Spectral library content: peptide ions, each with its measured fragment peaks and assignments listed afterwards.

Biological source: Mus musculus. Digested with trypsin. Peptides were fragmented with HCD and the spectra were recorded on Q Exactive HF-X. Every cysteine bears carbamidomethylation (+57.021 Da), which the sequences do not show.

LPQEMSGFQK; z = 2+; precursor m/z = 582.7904
1051.4874 = 11 (y9)
1050.4833 = 6
954.4354 = 20 (y8)
937.3996 = 34
936.3961 = 9
830.4490 = 13
826.3773 = 27 (y7)
822.3717 = 8
780.3845 = 6
697.3358 = 15 (y6)
691.3298 = 10
631.3368 = 15
566.2973 = 11 (y5)
526.2483 = 100 (y9^2)
517.7357 = 22 (y9-NH3^2)
511.9247 = 6
479.2627 = 6 (y4)
468.7156 = 10 (y8-H2O^2)
455.8946 = 8
388.2205 = 26
356.1704 = 6
355.1612 = 9 (internal PQE)
342.2032 = 7
249.1245 = 6
227.1760 = 9
226.1191 = 23 (internal PQ)
215.1395 = 7
213.0875 = 12
211.1443 = 10 (b2)
199.1807 = 27
187.1444 = 22
186.1239 = 7
183.1496 = 15 (a2)
147.1131 = 20 (y1)
136.0760 = 6
130.0868 = 9 (y1-NH3)
129.1026 = 48 (y1-H2O)
120.0813 = 14 (Imm-F)
110.0718 = 19
101.0716 = 13 (Imm-Q)
Certainty: 99%

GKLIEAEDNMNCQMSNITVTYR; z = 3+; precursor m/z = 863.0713
1372.6403 = 10 (y11)
1215.5673 = 16 (b11)
1212.6046 = 23 (y10)
1195.5795 = 6 (y10-NH3)
1101.5240 = 14 (b10)
1084.5459 = 57 (y9)
1067.5195 = 7 (y9-NH3)
970.4836 = 13 (b9)
953.5065 = 100 (y8)
936.4892 = 8 (y8-NH3)
934.4756 = 6
866.4755 = 36 (y7)
856.4438 = 8 (b8)
854.9072 = 12
854.4148 = 6
757.8667 = 6
752.4377 = 27 (y6)
741.4117 = 10 (b7)
707.3373 = 8
688.3010 = 12 (b12^2)
639.3469 = 100 (y5)
612.3723 = 10 (b6)
597.8032 = 6 (y10-H2O^2)
541.3361 = 11 (b5)
538.2993 = 27 (y4)
439.2307 = 59 (y3)
412.2930 = 19 (b4)
403.1410 = 7 (internal NCQ)
338.1829 = 16 (y2)
299.2090 = 9 (b3)
289.0969 = 14 (internal CQ)
281.1975 = 9 (b3-H2O)
275.0812 = 7 (internal NC)
186.1240 = 20 (b2)
178.0656 = 7
175.1194 = 19 (y1)
133.0433 = 11 (Imm-C(cam))
129.1026 = 20
104.0534 = 13 (Imm-M)
101.0715 = 7 (Imm-Q)
Certainty: 99%